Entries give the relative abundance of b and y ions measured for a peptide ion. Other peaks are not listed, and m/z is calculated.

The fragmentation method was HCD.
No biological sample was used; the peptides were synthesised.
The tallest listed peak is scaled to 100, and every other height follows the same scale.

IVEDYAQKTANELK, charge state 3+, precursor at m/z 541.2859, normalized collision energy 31
[147.113]=12 [y1]
[213.160]=21 [b2]
[260.197]=15 [y2]
[389.239]=2 [y3]
[402.235]=1 [y7²⁺]
[466.264]=1 [y8²⁺]
[501.783]=5 [y9²⁺]
[503.282]=2 [y4]
[574.320]=7 [y5]
[583.314]=24 [y10²⁺]
[620.293]=1 [b5]
[640.828]=17 [y11²⁺]
[675.367]=16 [y6]
[705.349]=100 [y12²⁺]
[754.883]=57 [y13²⁺]
[803.462]=14 [y7]
[931.521]=7 [y8]
[1002.558]=8 [y9]
[1165.621]=1 [y10]
[1280.648]=2 [y11]

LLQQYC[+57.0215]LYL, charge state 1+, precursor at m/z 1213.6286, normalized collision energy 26
[355.234]=28 [b3]
[483.293]=40 [b4]
[646.356]=73 [b5]
[806.387]=71 [b6]
[919.471]=100 [b7]
[1082.534]=100 [b8]

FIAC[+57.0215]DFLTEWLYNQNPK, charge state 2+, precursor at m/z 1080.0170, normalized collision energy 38
[147.113]=17 [y1]
[244.166]=81 [y2]
[261.160]=100 [b2]
[332.197]=29 [b3]
[358.208]=45 [y3]
[486.267]=21 [y4]
[600.310]=40 [y5]
[607.254]=19 [b5]
[763.373]=59 [y6]
[876.457]=30 [y7]
[1062.537]=28 [y8]
[1191.579]=5 [y9]
[1292.627]=19 [y10]

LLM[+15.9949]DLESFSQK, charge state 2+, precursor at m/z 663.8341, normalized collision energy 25
[147.113]=9 [y1]
[227.175]=38 [b2]
[275.171]=5 [y2]
[362.203]=22 [y3]
[374.211]=19 [b3]
[489.238]=20 [b4]
[509.272]=10 [y4]
[550.750]=84 [y9²⁺]
[596.304]=37 [y5]
[602.322]=14 [b5]
[607.292]=51 [y10²⁺]
[725.346]=51 [y6]
[731.364]=10 [b6]
[818.396]=3 [b7]
[838.430]=22 [y7]
[953.457]=70 [y8]
[965.465]=4 [b8]
[1052.497]=1 [b9]
[1100.493]=100 [y9]
[1180.555]=1 [b10]
[1213.577]=5 [y10]

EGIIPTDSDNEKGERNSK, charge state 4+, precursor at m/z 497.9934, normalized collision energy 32
[147.113]=6 [y1]
[187.071]=5 [b2]
[300.155]=9 [b3]
[345.680]=1 [y6²⁺]
[409.728]=4 [y7²⁺]
[413.239]=2 [b4]
[421.869]=2 [y11³⁺]
[504.289]=2 [y4]
[526.245]=100 [y14³⁺]
[531.270]=8 [y9²⁺]
[563.939]=2 [y15³⁺]
[588.784]=3 [y10²⁺]
[632.300]=18 [y11²⁺]
[689.813]=36 [y12²⁺]
[740.337]=46 [y13²⁺]
[788.864]=13 [y14²⁺]
[818.448]=3 [y7]
[947.490]=1 [y8]

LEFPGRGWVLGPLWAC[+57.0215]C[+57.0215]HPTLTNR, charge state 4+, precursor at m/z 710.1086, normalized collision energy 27
[175.119]=13 [y1]
[243.134]=98 [b2]
[390.202]=17 [b3]
[390.210]=17 [y3]
[472.243]=13 [b8²⁺]
[503.294]=7 [y4]
[521.777]=21 [b9²⁺]
[542.594]=55 [y13³⁺]
[561.601]=20 [y14³⁺]
[578.319]=15 [b10²⁺]
[579.761]=11 [y9²⁺]
[599.296]=12 [y15³⁺]
[606.830]=17 [b11²⁺]
[615.279]=38 [y10²⁺]
[694.345]=9 [y17³⁺]
[701.394]=42 [y6]
[708.319]=95 [y11²⁺]
[757.399]=6 [b7]
[764.861]=22 [y12²⁺]
[784.393]=19 [y20³⁺]
[813.387]=65 [y13²⁺]
[816.742]=91 [b21³⁺]
[816.744]=91 [y21³⁺]
[838.453]=11 [y7]
[841.898]=91 [y14²⁺]
[850.424]=12 [b22³⁺]
[865.767]=100 [y22³⁺]
[898.440]=24 [y15²⁺]
[908.781]=21 [y23³⁺]
[943.478]=17 [b8]
[947.974]=10 [y16²⁺]
[1042.547]=33 [b9]
[1155.631]=18 [b10]
[1158.514]=8 [y9]
[1212.652]=18 [b11]
[1229.551]=7 [y10]

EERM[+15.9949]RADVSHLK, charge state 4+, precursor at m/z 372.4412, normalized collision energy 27
[147.113]=26 [y1]
[199.132]=24 [y3²⁺]
[242.648]=10 [y4²⁺]
[259.092]=2 [b2]
[260.197]=39 [y2]
[292.182]=20 [y5²⁺]
[302.136]=4 [b7³⁺]
[309.179]=4 [y8³⁺]
[358.190]=2 [y9³⁺]
[359.669]=3 [b5²⁺]
[385.214]=5 [y7²⁺]
[395.187]=2 [b6²⁺]
[397.256]=30 [y3]
[409.856]=4 [b10³⁺]
[410.224]=2 [y10³⁺]
[447.551]=7 [b11³⁺]
[452.701]=100 [b7²⁺]
[484.288]=33 [y4]
[502.235]=26 [b8²⁺]
[545.751]=43 [b9²⁺]
[583.356]=5 [y5]
[614.280]=13 [b10²⁺]
[698.383]=3 [y6]